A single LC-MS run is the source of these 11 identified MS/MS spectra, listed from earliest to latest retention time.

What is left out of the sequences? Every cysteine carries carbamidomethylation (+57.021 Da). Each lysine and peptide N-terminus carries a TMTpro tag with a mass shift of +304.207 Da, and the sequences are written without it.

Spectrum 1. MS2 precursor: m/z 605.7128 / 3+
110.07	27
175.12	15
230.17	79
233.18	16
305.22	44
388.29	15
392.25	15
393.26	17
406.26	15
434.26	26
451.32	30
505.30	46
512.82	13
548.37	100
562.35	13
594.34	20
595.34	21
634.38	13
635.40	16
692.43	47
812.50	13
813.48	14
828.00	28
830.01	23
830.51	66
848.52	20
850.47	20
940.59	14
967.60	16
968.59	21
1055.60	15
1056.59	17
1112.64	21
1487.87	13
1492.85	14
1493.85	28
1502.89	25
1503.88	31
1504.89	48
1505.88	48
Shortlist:
- TKEGVGSPK (0.99)
Labelled peaks:
305.22  intact tag
406.26  b1
451.32  y1
512.82  b4²⁺
548.37  y2
562.35  b5²⁺
634.38  b7²⁺
635.40  y3
692.43  y4
830.51  y6-H2O
848.52  y6
967.60  b3

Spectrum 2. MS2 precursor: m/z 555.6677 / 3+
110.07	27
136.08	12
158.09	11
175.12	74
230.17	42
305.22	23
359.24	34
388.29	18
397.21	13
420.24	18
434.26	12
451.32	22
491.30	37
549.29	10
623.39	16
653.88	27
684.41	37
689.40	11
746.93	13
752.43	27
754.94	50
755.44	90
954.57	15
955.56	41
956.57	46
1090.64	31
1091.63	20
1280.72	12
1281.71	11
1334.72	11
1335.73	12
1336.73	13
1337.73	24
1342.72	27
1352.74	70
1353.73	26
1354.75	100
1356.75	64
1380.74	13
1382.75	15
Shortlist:
- DEKPVEAIR (0.99)
Labelled peaks:
158.09  y1-NH3
175.12  y1
305.22  intact tag
359.24  y3
397.21  int. PVEA
420.24  b1
491.30  b3²⁺
549.29  b2
623.39  y8²⁺
653.88  b6²⁺
684.41  y6
689.40  b7²⁺

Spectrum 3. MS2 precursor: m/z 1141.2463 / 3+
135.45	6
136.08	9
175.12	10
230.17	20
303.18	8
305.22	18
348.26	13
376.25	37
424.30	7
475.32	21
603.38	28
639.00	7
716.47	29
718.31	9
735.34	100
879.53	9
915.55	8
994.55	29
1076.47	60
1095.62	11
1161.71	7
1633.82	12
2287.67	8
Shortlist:
- AVQLYDTPYEEQATKPEDGGSSGQSR (0.90)
Labelled peaks:
136.08  immonium Y
175.12  y1
305.22  intact tag
348.26  a1
376.25  b1
475.32  b2
603.38  b3
716.47  b4
718.31  y8-NH3
735.34  y8
879.53  b5
994.55  b6
1076.47  y11
1095.62  b7

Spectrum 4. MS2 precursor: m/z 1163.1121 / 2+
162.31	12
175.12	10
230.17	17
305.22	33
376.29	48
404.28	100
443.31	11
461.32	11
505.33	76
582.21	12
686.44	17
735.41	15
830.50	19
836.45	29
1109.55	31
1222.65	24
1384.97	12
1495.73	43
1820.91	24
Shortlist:
- VTPVEGSEIGSETLSVSSSR (0.90)
Labelled peaks:
175.12  y1
305.22  intact tag
376.29  a1
404.28  b1
505.33  b2
735.41  y7
830.50  b5
836.45  y8
1109.55  y11
1222.65  y12
1495.73  y15
1820.91  y18

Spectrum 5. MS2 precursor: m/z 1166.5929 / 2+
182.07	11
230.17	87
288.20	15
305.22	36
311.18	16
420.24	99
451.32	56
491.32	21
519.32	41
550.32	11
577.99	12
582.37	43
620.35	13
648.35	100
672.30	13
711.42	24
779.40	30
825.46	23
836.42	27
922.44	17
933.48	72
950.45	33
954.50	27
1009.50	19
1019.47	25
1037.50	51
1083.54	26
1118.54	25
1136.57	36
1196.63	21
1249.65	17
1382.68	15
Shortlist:
- DVEMGNSVIEENEMK (0.99)
Labelled peaks:
305.22  intact tag
420.24  b1
451.32  y1
491.32  a2
519.32  b2
582.37  y2
620.35  a3
648.35  b3
711.42  y3
779.40  b4
825.46  y4
836.42  b5
950.45  b6
954.50  y5
1009.50  a7
1019.47  b7-H2O
1037.50  b7
1083.54  y6
1118.54  b8-H2O
1136.57  b8
1196.63  y7
1249.65  b9

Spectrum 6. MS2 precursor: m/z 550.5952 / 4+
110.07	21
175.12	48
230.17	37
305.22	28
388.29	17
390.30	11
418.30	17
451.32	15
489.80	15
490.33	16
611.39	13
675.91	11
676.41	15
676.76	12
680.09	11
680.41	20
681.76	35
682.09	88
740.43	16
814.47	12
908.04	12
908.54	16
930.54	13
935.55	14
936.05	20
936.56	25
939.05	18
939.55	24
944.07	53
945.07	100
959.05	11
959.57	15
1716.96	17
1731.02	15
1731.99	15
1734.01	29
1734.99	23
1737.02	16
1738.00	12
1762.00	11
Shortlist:
- IKELEEELKR (0.99)
Labelled peaks:
175.12  y1
305.22  intact tag
390.30  a1
418.30  b1
489.80  y5²⁺
490.33  b3²⁺
611.39  b5²⁺
675.91  b6²⁺
676.41  b6²⁺ M+1
740.43  b7²⁺

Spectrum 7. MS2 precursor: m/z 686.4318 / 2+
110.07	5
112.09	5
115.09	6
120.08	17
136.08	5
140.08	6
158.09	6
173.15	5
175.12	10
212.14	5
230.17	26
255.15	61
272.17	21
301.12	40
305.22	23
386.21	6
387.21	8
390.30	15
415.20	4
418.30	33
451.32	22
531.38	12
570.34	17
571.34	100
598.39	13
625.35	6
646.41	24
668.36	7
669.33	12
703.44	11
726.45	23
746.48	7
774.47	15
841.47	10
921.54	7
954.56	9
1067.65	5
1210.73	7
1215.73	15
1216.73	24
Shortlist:
- LLDGAFK (0.99)
Labelled peaks:
120.08  immonium F
305.22  intact tag
390.30  a1
418.30  b1
451.32  y1
531.38  b2
598.39  y2
646.41  b3
703.44  b4
726.45  y4
746.48  a5
774.47  b5
841.47  y5
921.54  b6
954.56  y6

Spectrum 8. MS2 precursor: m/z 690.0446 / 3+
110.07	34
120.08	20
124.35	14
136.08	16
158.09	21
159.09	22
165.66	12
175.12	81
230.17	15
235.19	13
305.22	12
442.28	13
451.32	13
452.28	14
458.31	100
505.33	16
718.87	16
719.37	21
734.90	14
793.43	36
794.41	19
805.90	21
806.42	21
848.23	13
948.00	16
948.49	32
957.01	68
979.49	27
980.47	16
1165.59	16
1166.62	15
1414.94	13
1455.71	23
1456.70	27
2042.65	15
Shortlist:
- LVDRDSVWGYDLGLR (0.90)
Labelled peaks:
136.08  immonium Y
158.09  y1-NH3
159.09  immonium W
175.12  y1
305.22  intact tag
458.31  y4
718.87  y12²⁺
719.37  y6-NH3
793.43  y7
805.90  b11²⁺
979.49  y8
1165.59  y10

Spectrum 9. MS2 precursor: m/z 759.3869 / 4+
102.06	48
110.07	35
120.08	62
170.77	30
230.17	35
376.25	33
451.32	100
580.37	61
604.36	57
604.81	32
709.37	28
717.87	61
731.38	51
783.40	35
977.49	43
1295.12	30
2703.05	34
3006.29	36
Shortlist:
- AVEIFTTCAHMICNMEELEK (0.90)
Labelled peaks:
102.06  immonium E
110.07  immonium H
120.08  immonium F
376.25  b1
451.32  y1
580.37  y2
604.36  b3
717.87  b10²⁺
783.40  b11²⁺

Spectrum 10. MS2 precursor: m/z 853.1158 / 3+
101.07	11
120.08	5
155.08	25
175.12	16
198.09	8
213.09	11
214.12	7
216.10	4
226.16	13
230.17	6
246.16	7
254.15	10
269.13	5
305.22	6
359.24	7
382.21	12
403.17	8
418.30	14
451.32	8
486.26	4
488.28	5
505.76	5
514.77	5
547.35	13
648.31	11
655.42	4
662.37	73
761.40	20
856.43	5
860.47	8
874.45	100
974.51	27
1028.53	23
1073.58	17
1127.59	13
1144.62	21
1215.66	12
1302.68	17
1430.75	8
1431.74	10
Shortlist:
- LEDPDPGVQSAAVNVICELAR (0.99)
Labelled peaks:
101.07  immonium Q
155.08  int. PG
175.12  y1
198.09  int. QS-H2O
213.09  int. DP
214.12  int. VN
216.10  int. QS
246.16  y2
254.15  int. PGV
305.22  intact tag
359.24  y3
382.21  int. PGVQ
403.17  int. ICE
418.30  b1
488.28  y4
547.35  b2
648.31  y5
662.37  b3
761.40  y6
860.47  y7
874.45  b5
974.51  y8
1028.53  b7
1073.58  y9
1127.59  b8
1144.62  y10
1215.66  y11
1302.68  y12
1430.75  y13

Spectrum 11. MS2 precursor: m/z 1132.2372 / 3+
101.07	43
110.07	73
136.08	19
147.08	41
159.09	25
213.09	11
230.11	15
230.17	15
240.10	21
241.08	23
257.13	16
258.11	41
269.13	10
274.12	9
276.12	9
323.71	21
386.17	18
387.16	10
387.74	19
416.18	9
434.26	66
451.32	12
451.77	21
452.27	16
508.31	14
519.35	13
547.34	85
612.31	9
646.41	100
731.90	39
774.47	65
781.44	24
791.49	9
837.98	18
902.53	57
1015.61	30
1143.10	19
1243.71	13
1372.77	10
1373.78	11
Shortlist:
- EIVQQLIDEYHAATRPDYISWGTQEQ (0.90)
Labelled peaks:
101.07  immonium Q
110.07  immonium H
136.08  immonium Y
147.08  y1
159.09  immonium W
213.09  int. PD
230.11  int. TQ
257.13  int. QQ
258.11  y2-H2O
274.12  int. SW
276.12  y2
386.17  y3-H2O
416.18  int. GTQE
434.26  b1
519.35  a2
547.34  b2
646.41  b3
774.47  b4
902.53  b5
1015.61  b6
1372.77  b9
1373.78  b9 M+1

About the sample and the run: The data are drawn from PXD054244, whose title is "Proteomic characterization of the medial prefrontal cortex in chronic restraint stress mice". This sample is of Mus musculus origin. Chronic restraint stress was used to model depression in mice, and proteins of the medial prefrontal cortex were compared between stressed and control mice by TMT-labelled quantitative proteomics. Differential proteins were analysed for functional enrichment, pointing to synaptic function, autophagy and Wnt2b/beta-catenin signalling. Conditions of this sample: material: medial prefrontal cortex. Proteins were subjected to digestion with trypsin. Instrument of acquisition: Orbitrap Fusion Lumos.